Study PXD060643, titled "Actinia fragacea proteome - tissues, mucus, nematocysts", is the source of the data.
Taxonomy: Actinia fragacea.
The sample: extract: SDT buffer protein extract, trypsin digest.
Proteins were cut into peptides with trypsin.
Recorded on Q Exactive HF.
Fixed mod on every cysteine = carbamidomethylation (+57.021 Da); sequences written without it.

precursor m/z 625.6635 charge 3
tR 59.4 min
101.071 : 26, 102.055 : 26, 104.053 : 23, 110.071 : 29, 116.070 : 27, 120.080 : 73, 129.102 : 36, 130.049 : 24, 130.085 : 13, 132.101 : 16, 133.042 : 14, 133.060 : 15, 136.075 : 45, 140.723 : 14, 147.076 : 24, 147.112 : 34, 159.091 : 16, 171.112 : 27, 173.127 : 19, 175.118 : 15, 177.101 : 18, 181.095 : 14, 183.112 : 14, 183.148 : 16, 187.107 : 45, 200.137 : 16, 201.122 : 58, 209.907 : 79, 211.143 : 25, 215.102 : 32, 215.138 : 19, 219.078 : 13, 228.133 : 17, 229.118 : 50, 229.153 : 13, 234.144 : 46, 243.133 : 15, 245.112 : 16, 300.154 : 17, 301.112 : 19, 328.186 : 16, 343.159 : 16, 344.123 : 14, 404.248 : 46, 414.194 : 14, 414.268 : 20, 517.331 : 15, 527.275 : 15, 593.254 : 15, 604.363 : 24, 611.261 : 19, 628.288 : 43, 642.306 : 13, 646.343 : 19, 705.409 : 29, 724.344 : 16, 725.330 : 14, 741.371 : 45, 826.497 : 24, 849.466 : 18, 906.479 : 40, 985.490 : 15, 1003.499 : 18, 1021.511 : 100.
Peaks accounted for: y1 (147.112) | y2 (234.144) | y4 (404.248) | y5 (517.331) | y6 (604.363) | y7 (705.409) | y9 (849.466) | y10 (906.479) | y11 (1021.511) | b2 (215.102) | b3 (328.186) | b6 (628.288) | b7 (741.371) | y1-18 (129.102) | y1-17 (130.085) | y11-18 (1003.499) | b6-17 (611.261) | b7-17 (724.344) | a2 (187.107) | int. IEG (300.154) | int. EGN (301.112) | int. IDGG (343.159) | int. IEGN (414.194) | imm(E) (102.055)
Proposed peptides:
1. VDIEGNLIDGGSTSLGISK (0.99)
PTMs: none
Calculated monoisotopic mass: 1873.9633 Da
Precursor mass error: +2.9 ppm
Explained intensity: 44%
Protein match: Alpha-adducin-like (LOC116296815, A0A6P8HWJ8)
Protein positions: 173-191
Residues the ladder does not order: V1-D2, E4-N6, G11-S12, G16-I17